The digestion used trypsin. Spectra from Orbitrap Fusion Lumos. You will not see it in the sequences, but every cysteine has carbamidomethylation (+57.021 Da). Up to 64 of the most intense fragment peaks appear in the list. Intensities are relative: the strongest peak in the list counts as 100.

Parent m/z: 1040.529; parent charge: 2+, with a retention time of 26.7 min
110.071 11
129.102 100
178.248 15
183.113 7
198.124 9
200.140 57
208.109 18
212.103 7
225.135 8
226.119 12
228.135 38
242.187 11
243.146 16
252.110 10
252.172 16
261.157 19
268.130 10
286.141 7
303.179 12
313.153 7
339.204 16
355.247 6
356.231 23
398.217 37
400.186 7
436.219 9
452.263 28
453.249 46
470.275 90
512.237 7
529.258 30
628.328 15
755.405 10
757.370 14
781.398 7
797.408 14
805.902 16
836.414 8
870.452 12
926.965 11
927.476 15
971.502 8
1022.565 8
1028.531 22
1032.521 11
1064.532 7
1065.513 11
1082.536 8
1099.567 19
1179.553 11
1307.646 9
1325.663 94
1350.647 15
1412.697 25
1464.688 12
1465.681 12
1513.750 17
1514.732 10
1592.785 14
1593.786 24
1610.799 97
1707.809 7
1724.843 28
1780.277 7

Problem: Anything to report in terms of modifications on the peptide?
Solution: None.

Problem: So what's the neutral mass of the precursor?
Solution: 2079.043 Da, the result of (m/z minus 1.00728) times 2.

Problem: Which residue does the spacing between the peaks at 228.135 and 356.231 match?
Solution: The separation is 128.096, consistent with lysine (K) at residue mass 128.095.

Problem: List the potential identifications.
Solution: NLKNPTSPEAGTLEVMHNK (high)

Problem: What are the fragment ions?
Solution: 129.102 -> y1-H2O+, 1610.799 -> y15+, 1325.663 -> y12+, 470.275 -> b4+, 200.140 -> a2+, 453.249 -> b4-NH3+, 228.135 -> b2+, 398.217 -> y3+, 529.258 -> y4+, 1724.843 -> y16+, 452.263 -> b4-H2O+, 1412.697 -> y13+, 1593.786 -> y15-NH3+, 356.231 -> b3+, 1028.531 -> y9+, 261.157 -> y2+, 1099.567 -> y10+, 1513.750 -> y14+, 243.146 -> y2-H2O+, 805.902 -> y15++, 339.204 -> b3-NH3+, 628.328 -> y5+, 1592.785 -> y15-H2O+, 757.370 -> y6+, 870.452 -> y7+, 110.071 -> imm H, 242.187 -> internal-LK, 926.965 -> y17++, 252.110 -> internal-HN, 755.405 -> b7+, 268.130 -> internal-PTS-H2O, 1307.646 -> y12-H2O+, 1082.536 -> y10-NH3+, 971.502 -> y8+, 400.186 -> internal-NPTS, 1707.809 -> y16-NH3+, 313.153 -> internal-NPT, 512.237 -> y4-NH3+, 286.141 -> internal-PTS, 212.103 -> internal-NP

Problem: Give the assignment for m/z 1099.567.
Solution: The ion at m/z 1099.567 is y10+, corresponding to the last 10 residues (AGTLEVMHNK), charge 1+.

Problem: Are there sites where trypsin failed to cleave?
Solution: missed=1; after K3.

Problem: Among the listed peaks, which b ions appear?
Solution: b2, b3, b4 and b7.

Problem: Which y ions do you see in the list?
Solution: y2, y3, y4, y5, y6, y7, y8, y9, y10, y12, y13, y14, y15, y16 and y17.